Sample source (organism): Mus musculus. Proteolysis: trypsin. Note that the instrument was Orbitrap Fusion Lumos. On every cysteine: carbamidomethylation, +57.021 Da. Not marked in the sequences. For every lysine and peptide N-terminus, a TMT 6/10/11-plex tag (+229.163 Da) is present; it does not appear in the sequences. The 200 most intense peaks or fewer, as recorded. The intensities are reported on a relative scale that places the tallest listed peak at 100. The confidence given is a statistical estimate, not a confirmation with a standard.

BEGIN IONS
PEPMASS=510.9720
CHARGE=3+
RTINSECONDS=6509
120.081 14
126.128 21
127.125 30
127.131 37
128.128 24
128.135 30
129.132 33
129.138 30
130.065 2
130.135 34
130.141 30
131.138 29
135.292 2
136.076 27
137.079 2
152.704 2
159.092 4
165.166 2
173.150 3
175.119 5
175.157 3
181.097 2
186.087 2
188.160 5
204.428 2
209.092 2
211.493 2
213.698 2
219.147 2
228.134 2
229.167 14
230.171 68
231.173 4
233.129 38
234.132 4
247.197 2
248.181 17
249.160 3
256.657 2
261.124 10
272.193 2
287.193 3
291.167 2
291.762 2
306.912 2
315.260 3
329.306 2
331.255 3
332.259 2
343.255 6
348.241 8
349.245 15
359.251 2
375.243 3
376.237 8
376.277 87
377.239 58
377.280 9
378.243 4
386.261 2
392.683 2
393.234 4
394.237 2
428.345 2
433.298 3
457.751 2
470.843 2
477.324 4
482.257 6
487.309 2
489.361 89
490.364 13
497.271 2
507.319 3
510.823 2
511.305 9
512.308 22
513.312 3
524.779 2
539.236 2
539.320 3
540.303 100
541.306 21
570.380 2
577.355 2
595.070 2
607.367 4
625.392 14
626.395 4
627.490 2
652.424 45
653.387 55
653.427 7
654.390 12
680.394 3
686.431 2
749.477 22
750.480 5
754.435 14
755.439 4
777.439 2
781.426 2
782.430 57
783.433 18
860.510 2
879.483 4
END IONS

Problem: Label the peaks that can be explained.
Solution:
y1+ +K: 376.277
y2+ +L: 489.361
y3+ +Y: 652.424
y4+ +P: 749.477
y4++: 375.243
b1+ +F: 377.239
b2+ +Y: 540.303
b3+ +L: 653.387
b4+ +E: 782.430
b5+ +P: 879.483
y1-NH3+: 359.251
y5-H2O+: 860.510
a1+: 349.245
a3+: 625.392
a4+: 754.435
int PY-CO: 233.129
int PY: 261.124
immonium F: 120.081
immonium Y: 136.076
intact tag: 230.171
reporter ion: 126.128
reporter ion: 127.125
reporter ion: 127.131
reporter ion: 128.128
reporter ion: 128.135
reporter ion: 129.132
reporter ion: 129.138
reporter ion: 130.135
reporter ion: 130.141
reporter ion: 131.138
immonium Y isotope: 137.079
intact tag isotope: 231.173
int PY-CO isotope: 234.132
y1+ isotope: 377.280
b1+ isotope: 378.243
y2+ isotope: 490.364
b2+ isotope: 541.306
a3+ isotope: 626.395
y3+ isotope: 653.427
b3+ isotope: 654.390
y4+ isotope: 750.480
a4+ isotope: 755.439
b4+ isotope: 783.433

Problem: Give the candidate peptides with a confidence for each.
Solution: FYLEPYLK
Conf.: 0.99
Close rivals: none found

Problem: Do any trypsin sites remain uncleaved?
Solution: Zero missed sites.

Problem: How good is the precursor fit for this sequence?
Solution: Calc. m/z 510.9706, error +2.8 ppm.

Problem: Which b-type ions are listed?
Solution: b1, b2, b3, b4 and b5.

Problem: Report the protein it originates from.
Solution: Cytochrome b-c1 complex subunit 7 (Uqcrb, Q9D855), residues 89 to 96.